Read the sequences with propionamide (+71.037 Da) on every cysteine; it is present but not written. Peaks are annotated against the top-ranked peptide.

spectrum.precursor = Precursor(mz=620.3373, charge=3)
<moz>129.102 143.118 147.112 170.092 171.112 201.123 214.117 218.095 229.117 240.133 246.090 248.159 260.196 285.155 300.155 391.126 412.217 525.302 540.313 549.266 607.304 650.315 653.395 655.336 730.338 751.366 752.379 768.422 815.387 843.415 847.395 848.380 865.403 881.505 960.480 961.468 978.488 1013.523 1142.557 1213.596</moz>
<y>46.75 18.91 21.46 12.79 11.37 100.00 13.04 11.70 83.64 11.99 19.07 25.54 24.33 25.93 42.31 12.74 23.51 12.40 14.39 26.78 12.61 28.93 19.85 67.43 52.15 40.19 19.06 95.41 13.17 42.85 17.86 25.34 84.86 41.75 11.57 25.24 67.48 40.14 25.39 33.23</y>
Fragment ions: y1 +K = 147.112 | y2 +L = 260.196 | y4 +CD = 549.266 | y5 +T = 650.315 | y6 +T = 751.366 | y7 +N = 865.403 | y8 +L = 978.488 | b2 +DL = 229.117 | b6 = 655.336 | b7 +L = 768.422 | b8 +L = 881.505 | y1-H2O = 129.102 | y7-H2O = 847.395 | y7-NH3 = 848.380 | y8-H2O = 960.480 | y8-NH3 = 961.468 | a2 = 201.123 | internal-TCD = 391.126 | internal-PSNL = 412.217 | internal-PSNLL = 525.302
Candidate sequences:
  DLKPSNLLLNTTCDLK (85%)
  DLKPSNLLINTTCDLK (10%)
These differ only by I and L, which have the same mass.
Mods: only the fixed ones
Formula: C80H139N21O27S
Monoisotopic mass: 1857.9870 Da
Neutral mass: 1857.990 Da
Probably co-isolated: VEAVNMAEGIIHDTETK, charge 3, m/z 619.64; its peaks: y2 = 248.159 | b3 = 300.155 | y6 = 730.338 | y7 = 843.415 | y9 = 1013.523 | y10 = 1142.557 | y11 = 1213.596

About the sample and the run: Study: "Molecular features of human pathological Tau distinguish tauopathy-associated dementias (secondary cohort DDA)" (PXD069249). Source organism: Homo sapiens. Pathological Tau was isolated from post-mortem brain tissue of people with different tauopathies to find disease-specific molecular features. This subset compares progressive supranuclear palsy, corticobasal degeneration and Pick's disease in one brain region (Brodmann area 39). Sample conditions: material: brain tissue, Brodmann area 39; extract: sarkosyl-insoluble fraction; clinical group: Pick's disease. Proteolytic enzyme: trypsin. Which instrument and fragmentation? Q Exactive HF and HCD.